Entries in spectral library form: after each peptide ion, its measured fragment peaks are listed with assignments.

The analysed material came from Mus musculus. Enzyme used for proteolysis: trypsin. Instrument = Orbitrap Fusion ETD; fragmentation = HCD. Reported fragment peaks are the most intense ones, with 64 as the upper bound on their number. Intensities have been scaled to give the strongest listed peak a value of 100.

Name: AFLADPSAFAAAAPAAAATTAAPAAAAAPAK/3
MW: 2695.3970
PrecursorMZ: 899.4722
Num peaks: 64
120.0809 8 imm F
129.1019 15 y1-H2O
147.1133 7 y1
169.0973 22 internal AP
173.5640 10
173.5828 58
191.1176 15 a2
219.1129 31 b2
238.1199 8 internal PSA-H2O
240.1345 41 internal AAP
256.1282 7 internal PSA
300.1558 16 internal LAD
311.1724 29 internal AAAP
315.2035 37 y3
327.1317 7
332.1978 30 b3
382.2092 24 internal PAAAA
386.2405 17 y4
403.2357 9 b4
453.2467 36 internal PAAAAA
465.2466 12
474.2350 10 internal PSAFA
518.2617 27 b5
524.2841 24
528.3174 10 y6
545.2738 11 internal PSAFAA
595.3234 12
602.8038 8
616.3090 15
660.3067 12
686.8499 10
687.3510 34
708.3692 6
722.3678 14
731.3366 10
745.3855 8 a8
758.3896 17
767.4429 100 y9
773.3932 11 b8
779.4133 8
802.3826 18
838.4793 57 y10
873.4160 7
877.4464 6
909.5175 45 y11
920.4551 9 b9
926.4858 6
970.5032 10
991.4896 11 b10
1010.5666 31 y12
1021.4702 6
1062.5322 12 b11
1068.5564 6
1069.5624 7
1111.6155 29 y13
1133.5713 15 b12
1182.6473 15 y14
1204.6024 41 b13
1253.6907 8 y15
1279.7301 34
1341.5697 7
1474.8191 8 y18-H2O
1475.8081 9
1492.8280 10 y18
Estimated confidence: 0.99

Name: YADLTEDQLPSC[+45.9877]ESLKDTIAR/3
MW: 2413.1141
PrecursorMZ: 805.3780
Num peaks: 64
120.0806 25
129.1023 8
136.0757 62 imm Y
173.5727 52
173.5916 11
175.1194 16 y1
185.1651 28
187.1444 8 internal LT-CO
201.1238 22 internal SL
207.1131 32 a2
213.1600 11
215.1405 8 internal LT
229.1195 14 internal DL
231.0974 9 internal TE
233.1655 14
235.1083 19 b2
244.0940 19 internal DQ
261.1604 12
283.1463 8
319.1130 9
328.1888 8
330.1681 8 internal DLT
341.1470 10
350.1369 52 b3
365.1187 34
373.1371 8 internal EDQ
460.2914 20 y4
474.1846 9 internal TEDQ
512.1900 37
575.3217 11 y5
587.2728 10
613.2388 12
634.8137 10 y11²⁺
675.3168 12
683.3362 54 y12²⁺
703.4113 14 y6
739.8785 15 y13²⁺
771.3656 9
775.3815 19
795.3939 9 y14-NH3²⁺
795.8995 11 y14-NH3²⁺ isotope
816.5021 8 y7
851.3810 8
874.4480 12
903.5338 21 y8
925.9430 10 y16²⁺
938.4397 13
976.4713 10 y17²⁺
976.9732 14 y17²⁺ isotope
1011.4950 8
1030.5289 8
1032.5756 8 y9
1051.5273 9
1066.4930 8
1088.4556 9
1096.4827 7
1164.5664 8 y10-NH3
1182.5804 8
1267.5602 7
1268.6003 13 y11
1269.6202 13
1349.6498 11
1365.6735 100 y12
1478.7506 7 y13
Estimated confidence: 0.99